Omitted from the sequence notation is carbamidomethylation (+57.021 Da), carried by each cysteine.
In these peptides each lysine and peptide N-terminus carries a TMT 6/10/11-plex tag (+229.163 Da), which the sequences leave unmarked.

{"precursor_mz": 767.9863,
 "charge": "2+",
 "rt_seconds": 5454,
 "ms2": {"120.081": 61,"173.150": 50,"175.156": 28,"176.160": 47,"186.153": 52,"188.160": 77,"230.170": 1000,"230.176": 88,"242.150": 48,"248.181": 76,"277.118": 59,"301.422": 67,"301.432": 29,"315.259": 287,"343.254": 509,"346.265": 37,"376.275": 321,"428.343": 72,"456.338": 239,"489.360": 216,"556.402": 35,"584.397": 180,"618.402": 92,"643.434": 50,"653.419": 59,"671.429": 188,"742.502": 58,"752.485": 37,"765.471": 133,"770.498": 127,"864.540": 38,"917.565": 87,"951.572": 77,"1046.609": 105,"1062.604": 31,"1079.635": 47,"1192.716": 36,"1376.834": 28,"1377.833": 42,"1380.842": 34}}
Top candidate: LIQSVFEIK
Confidence: almost certain
Modifications: only the fixed ones; Matched intensity: 86%; Backbone bonds with an ion: 8 of 8; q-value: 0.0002; From protein: Exocyst complex component 5 (Exoc5, Q3TPX4)
Fragment assignments:
imm. F	120.081
whole tag	230.170
internal-IQ	242.150
internal-FE	277.118
a1	315.259
b1	343.254
y1	376.275
a2	428.343
b2	456.338
y2	489.360
a3	556.402
b3	584.397
y3	618.402
a4	643.434
b4-H2O	653.419
b4	671.429
a5	742.502
b5-H2O	752.485
y4	765.471
b5	770.498
y5	864.540
b6	917.565
y6	951.572
b7	1046.609
y7-NH3	1062.604
y7	1079.635
y8	1192.716

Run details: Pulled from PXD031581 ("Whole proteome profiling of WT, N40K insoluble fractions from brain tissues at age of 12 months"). The material is from Mus musculus. The sample: run type: fraction series; material: hippocampus; time: 12 months of age; extract: RIPA-insoluble fraction (8 M urea, 2% SDS); tmt mix: wild type and N40K transgenic; fraction: 36. Protease used: trypsin. Precursors were fragmented using HCD; instrument: Q Exactive HF.